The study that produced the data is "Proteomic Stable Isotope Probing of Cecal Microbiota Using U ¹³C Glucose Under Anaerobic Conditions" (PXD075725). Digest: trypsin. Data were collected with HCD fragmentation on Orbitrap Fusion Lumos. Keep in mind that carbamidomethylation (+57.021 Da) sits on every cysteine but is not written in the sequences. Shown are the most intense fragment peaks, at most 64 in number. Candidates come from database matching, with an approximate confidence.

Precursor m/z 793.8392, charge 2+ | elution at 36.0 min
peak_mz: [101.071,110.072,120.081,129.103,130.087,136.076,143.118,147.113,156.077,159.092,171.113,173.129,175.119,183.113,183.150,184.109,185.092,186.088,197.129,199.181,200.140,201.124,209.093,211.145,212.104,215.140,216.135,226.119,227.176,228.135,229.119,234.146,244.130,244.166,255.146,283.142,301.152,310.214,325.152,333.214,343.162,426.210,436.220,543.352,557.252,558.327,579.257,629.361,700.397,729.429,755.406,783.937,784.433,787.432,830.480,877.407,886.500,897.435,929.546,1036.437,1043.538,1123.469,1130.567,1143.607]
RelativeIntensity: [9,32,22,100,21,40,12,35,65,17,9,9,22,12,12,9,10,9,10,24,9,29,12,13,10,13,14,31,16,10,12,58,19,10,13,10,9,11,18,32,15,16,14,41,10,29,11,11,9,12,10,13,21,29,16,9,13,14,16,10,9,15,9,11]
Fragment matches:
y1 +H 156.077
y2 +V 255.146
y4 +GN 426.210
y5 +M 557.252
y9 1036.437
y10 +S 1123.469
b2 +DK 244.130
b3 +G 301.152
b2-H2O 226.119
b3-H2O 283.142
a2 216.135
internal-KGYS 436.220
imm H 110.072
imm F 120.081
imm Y 136.076
Top candidate: DKGYSSFNMMGNVH
ID confidence: 99%
Molecular formula: C67H99N19O22S2 | Monoisotopic mass: 1585.6653 Da | Intensity explained: 27% | Backbone bonds with an ion: 8 of 13 | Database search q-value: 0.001 | Observed mass: 1585.664 Da | Specificity: one end was not made by the enzyme | Residues whose order the peaks leave open: D1-K2, S6-M9, G11-N12